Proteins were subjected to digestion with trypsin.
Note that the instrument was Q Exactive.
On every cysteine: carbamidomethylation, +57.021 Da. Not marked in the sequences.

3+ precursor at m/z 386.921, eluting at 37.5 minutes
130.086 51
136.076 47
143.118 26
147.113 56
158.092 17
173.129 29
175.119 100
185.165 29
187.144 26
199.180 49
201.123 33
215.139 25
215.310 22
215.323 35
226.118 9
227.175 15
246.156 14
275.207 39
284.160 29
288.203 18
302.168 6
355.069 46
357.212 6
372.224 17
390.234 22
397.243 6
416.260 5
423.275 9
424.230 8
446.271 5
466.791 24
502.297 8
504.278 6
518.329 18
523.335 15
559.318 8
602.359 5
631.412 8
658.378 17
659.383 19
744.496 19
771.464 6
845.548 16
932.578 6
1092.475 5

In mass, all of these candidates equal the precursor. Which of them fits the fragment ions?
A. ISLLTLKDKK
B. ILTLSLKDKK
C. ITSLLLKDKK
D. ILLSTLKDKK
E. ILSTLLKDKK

Option E: ILSTLLKDKK.

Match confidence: 99%
Peak labels: {"y_1-NH3": 130.086, "y_1": 147.113, "a_2": 199.180, "b_2": 227.175, "y_2": 275.207, "internal-LST-H2O": 284.160, "internal-LST": 302.168, "internal-LKD": 357.212, "y_3-H2O": 372.224, "y_3": 390.234, "b_4-H2O": 397.243, "y_7^2+": 423.275, "y_8^2+": 466.791, "y_4": 518.329, "y_9^2+": 523.335, "y_5": 631.412, "y_6": 744.496, "y_7": 845.548, "y_8": 932.578}